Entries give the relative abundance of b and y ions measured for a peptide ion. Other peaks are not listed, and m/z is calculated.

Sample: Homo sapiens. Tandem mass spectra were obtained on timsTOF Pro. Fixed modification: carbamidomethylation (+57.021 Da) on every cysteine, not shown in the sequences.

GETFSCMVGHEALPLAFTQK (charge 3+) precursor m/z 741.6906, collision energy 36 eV
275.171	22	y(2)
288.119	44	b(3)
354.208	16	y(6)^2
376.219	32	y(3)
402.734	37	y(7)^2
435.187	2	b(4)
459.276	23	y(8)^2
522.219	8	b(5)
523.287	17	y(4)
594.325	39	y(5)
618.245	18	b(11)^2
627.846	29	y(11)^2
653.763	21	b(12)^2
656.356	31	y(12)^2
682.250	23	b(6)
705.891	33	y(13)^2
707.409	45	y(6)
771.411	20	y(14)^2
804.461	100	y(7)
813.291	20	b(7)
850.892	20	b(16)^2
851.426	27	y(15)^2
894.942	43	y(16)^2
912.359	5	b(8)
917.545	14	y(8)
968.476	55	y(17)^2
988.583	23	y(9)
1019.000	52	y(18)^2
1117.625	15	y(10)
1254.684	29	y(11)
1306.519	35	b(12)
1311.706	20	y(12)
1419.603	13	b(13)

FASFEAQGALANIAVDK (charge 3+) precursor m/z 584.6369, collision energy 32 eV
262.140	42	y(2)
306.145	54	b(3)
361.208	26	y(3)
432.245	27	y(4)
545.329	38	y(5)
582.256	52	b(5)
653.293	44	b(6)
659.372	79	y(6)
730.409	100	y(7)
838.373	22	b(8)
843.493	33	y(8)
909.410	42	b(9)
971.552	97	y(10)
1299.690	16	y(13)

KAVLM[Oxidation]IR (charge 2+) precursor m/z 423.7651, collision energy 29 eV
288.203	84	y(2)
435.238	35	y(3)
548.323	100	y(4)
647.391	32	y(5)
718.428	45	y(6)

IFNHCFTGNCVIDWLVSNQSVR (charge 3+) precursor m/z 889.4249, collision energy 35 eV
489.278	20	y(4)
544.796	31	y(9)^2
603.321	35	y(5)
626.255	47	b(10)^2
672.292	40	b(5)
675.790	47	b(11)^2
690.353	100	y(6)
732.332	43	b(12)^2
788.401	40	y(13)^2
789.421	96	y(7)
789.845	43	b(13)^2
819.361	28	b(6)
882.885	51	b(14)^2
902.505	55	y(8)
920.408	10	b(7)
924.457	34	y(16)^2
939.427	42	b(15)^2
1088.585	17	y(9)
1089.498	32	b(18)^2
1153.528	8	b(19)^2
1203.612	53	y(10)
1246.578	39	b(21)^2
1251.503	9	b(10)
1316.696	27	y(11)
1463.656	12	b(12)

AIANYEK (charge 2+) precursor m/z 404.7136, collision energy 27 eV
439.219	100	y(3)
533.272	76	b(5)
553.262	51	y(4)
624.299	52	y(5)
662.314	65	b(6)
737.383	66	y(6)

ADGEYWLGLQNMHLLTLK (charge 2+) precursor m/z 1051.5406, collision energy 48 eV
260.197	37	y(2)
361.245	58	y(3)
474.329	67	y(4)
536.199	80	b(5)
587.413	42	y(5)
722.278	78	b(6)
724.472	53	y(6)
835.362	27	b(7)
855.512	61	y(7)
892.384	7	b(8)
969.555	49	y(8)
1005.468	52	b(9)
1097.614	100	y(9)
1247.569	45	b(11)
1267.719	99	y(11)
1380.803	52	y(12)

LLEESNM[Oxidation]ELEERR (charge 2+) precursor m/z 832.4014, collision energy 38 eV
572.293	14	b(5)
589.305	36	y(4)
702.389	5	y(5)
831.432	95	y(6)
833.371	14	b(7)
962.414	12	b(8)
978.467	100	y(7)
1075.498	58	b(9)

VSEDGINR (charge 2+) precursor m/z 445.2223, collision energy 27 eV
289.162	48	y(2)
459.267	15	y(4)
574.294	18	y(5)
703.337	62	y(6)
790.369	100	y(7)